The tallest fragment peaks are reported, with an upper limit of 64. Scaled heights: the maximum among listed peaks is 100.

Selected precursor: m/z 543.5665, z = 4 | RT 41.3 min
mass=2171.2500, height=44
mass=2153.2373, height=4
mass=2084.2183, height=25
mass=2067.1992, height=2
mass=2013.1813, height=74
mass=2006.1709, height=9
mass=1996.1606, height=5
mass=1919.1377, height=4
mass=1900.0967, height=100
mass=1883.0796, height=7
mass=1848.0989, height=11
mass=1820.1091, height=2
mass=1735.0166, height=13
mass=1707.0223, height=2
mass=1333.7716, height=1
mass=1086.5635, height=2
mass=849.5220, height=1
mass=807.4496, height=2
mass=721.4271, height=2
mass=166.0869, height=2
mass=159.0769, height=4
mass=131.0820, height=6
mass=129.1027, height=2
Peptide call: SALPRWKQQNLKKEKGLF - 90%
PTMs: none
Molecular formula: C100H163N29O25
Calculated mass: 2170.2375 Da
Backbone bonds with an ion: 6 of 17
Source protein: Villin-1 (VIL1, P09327)
Protein positions: 810-827
Organism: Homo sapiens
Neutral mass: 2170.237 Da
Fragment assignments:
a2 131.0820
b2 159.0769
y1 166.0869
y6 721.4271
y7 849.5220
y15-NH3 1883.0796
y15 1900.0967
y16-NH3 1996.1606
b17 2006.1709
y16 2013.1813
y17-NH3 2067.1992
y17 2084.2183
precursor 2171.2500

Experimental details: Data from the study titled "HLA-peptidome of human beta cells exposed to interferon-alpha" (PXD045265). The sample was sourced from Homo sapiens. The sample: strain: ECN90 beta-cell line; material: pancreatic beta cells; treatment: interferon-alpha; fraction: odd HPLC fractions pool. The experiment did not involve protease digestion of the sample. For these measurements the instrument was Q Exactive HF.